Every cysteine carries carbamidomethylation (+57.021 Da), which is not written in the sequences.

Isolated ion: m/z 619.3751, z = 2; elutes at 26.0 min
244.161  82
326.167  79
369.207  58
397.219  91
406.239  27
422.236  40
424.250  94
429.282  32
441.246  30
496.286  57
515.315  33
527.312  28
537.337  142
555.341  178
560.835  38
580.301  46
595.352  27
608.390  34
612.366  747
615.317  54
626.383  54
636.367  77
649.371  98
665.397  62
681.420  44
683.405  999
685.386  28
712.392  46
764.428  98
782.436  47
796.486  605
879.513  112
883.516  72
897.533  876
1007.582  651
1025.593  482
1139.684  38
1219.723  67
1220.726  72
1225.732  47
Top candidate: VIQTIAPSLAPK [almost certain, 99%]
Calculated monoisotopic mass: 1236.7442 Da; Precursor error: -6.9 ppm; Share of listed intensity explained: 79%; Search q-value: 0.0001; Source protein: NAD(P)-binding protein (PDIGIT_LOCUS2719, A0A9W4XR56); Species: Periconia digitata; Peptide ends: one end was not made by the enzyme
What each peak is:
244.16	y2
515.32	y5
612.37	y6
683.41	y7
796.49	y8
897.53	y9
1025.59	y10
555.34	b5
626.38	b6
665.40	y7-H2O
1007.58	y10-H2O
560.84	y11-H2O 2+
424.25	b4-H2O
537.34	b5-H2O
369.21	internal IAPS

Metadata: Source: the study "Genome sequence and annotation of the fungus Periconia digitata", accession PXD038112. Taxon: Periconia digitata. Experimental condition: strain: Y3 (CNCM I-4278); material: mycelium. Digestion: trypsin. Spectra from timsTOF Pro.